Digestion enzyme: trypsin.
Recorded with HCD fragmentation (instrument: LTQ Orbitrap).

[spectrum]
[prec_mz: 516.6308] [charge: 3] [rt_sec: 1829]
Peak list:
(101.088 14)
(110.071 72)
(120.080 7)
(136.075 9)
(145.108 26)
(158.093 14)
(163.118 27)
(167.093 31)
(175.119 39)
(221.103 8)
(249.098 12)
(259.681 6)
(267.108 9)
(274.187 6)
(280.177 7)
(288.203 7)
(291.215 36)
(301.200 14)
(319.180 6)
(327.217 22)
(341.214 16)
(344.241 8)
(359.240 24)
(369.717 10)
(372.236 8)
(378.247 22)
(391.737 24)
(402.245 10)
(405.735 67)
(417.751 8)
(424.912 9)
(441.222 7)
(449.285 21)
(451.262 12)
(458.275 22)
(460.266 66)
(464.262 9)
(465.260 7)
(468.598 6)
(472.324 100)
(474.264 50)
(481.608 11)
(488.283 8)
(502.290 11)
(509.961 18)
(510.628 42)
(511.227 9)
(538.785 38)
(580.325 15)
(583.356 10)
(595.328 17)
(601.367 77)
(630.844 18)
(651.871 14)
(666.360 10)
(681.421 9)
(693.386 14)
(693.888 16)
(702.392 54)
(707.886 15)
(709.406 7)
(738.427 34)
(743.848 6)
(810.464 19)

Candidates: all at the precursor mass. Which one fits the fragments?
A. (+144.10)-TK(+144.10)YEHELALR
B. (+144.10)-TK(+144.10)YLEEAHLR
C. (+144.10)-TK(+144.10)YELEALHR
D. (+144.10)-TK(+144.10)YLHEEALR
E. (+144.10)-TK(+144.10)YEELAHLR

Answer: A, (+144.10)-TK(+144.10)YEHELALR. b and y ions matched to peaks: 17 for A, 7 for B, 9 for C, 10 for D and 11 for E.

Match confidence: 0.99
Labelled peaks:
| m/z | ion |
|---|---|
| 472.324 | y4 |
| 601.367 | y5 |
| 110.071 | imm H |
| 405.735 | b4++ |
| 474.264 | b5++ |
| 510.628 | precursor-H2O+++ |
| 175.119 | y1 |
| 538.785 | b6++ |
| 738.427 | y6 |
| 145.108 | tag ion |
| 359.240 | y3 |
| 810.464 | b4 |
| 630.844 | b8++ |
| 595.328 | b7++ |
| 341.214 | b3++ |
| 651.871 | y9++ |
| 158.093 | y1-NH3 |
| 249.098 | int EH-H2O |
| 369.717 | y6++ |
| 583.356 | y5-H2O |
| 267.108 | int EH |
| 136.075 | imm Y |
| 681.421 | b3 |
| 288.203 | y2 |
| 465.260 | b5-H2O++ |
| 259.681 | b2++ |